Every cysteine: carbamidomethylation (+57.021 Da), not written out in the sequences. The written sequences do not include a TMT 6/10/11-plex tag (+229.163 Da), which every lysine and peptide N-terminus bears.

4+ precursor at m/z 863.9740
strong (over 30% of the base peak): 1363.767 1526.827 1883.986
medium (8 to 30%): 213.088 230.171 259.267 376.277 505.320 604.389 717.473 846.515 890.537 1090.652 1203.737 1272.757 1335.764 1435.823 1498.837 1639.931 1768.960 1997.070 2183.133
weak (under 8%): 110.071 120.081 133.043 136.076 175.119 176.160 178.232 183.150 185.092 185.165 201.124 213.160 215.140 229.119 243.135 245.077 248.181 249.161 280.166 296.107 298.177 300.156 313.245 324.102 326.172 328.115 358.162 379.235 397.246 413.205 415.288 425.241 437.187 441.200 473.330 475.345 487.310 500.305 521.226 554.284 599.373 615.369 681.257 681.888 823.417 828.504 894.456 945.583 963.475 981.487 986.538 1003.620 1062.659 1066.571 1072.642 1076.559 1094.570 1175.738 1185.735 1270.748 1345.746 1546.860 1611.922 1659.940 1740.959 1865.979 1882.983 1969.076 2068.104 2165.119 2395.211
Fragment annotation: {"1883.986": "b12", "1363.767": "b8", "1526.827": "b9", "604.389": "y3", "2183.133": "b15", "1203.737": "b7", "505.320": "y2", "376.277": "y1", "1090.652": "b6", "1768.960": "b11", "890.537": "b4", "846.515": "y5", "213.088": "DP internal", "230.171": "whole tag", "717.473": "y4", "1335.764": "a8", "1997.070": "b13", "1498.837": "a9", "326.172": "PDL internal", "945.583": "y6", "1003.620": "b5", "2068.104": "b14", "1175.738": "a7", "136.076": "imm. Y", "328.115": "DPD internal", "1270.748": "y9", "1072.642": "b6-H2O", "1865.979": "b12-H2O", "201.124": "LS internal", "2395.211": "b17", "1969.076": "a13", "229.119": "DL internal", "1185.735": "b7-H2O", "828.504": "y5-H2O", "358.162": "IED internal", "2165.119": "b15-H2O", "185.092": "DP-CO internal", "487.310": "y2-H2O", "243.135": "IE internal", "554.284": "PDLVE internal", "215.140": "IE-CO internal", "185.165": "LV-CO internal", "1345.746": "b8-H2O", "213.160": "LV internal", "324.102": "CY internal", "1062.659": "a6", "441.200": "DPDL internal", "437.187": "ICY internal", "425.241": "PDLV internal", "300.156": "DIA internal", "1740.959": "a11", "296.107": "CY-CO internal", "245.077": "ED internal", "521.226": "YIED internal", "133.043": "imm. C(cam)"}
Best candidate: SKTDLSICYIEDIADPDLVEIVEK, 0.99
Modified residues: only the fixed ones
Calculated mass: 3451.8616 Da
Precursor error: +1.5 ppm
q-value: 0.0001
Protein: Stage V sporulation protein AF (spoVAF, P31845)
Residues: 181-204
Species: Bacillus subtilis
Residues whose order the peaks leave open: S1-D4, I10-E11, P16-D17

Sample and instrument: Biological source: Bacillus subtilis PY79. Recorded for this sample: strain: PY79; material: mature spores; extract: high pH reversed-phase peptide fraction; fraction: 4. Enzyme used for proteolysis: trypsin. Acquisition instrument: Orbitrap Fusion.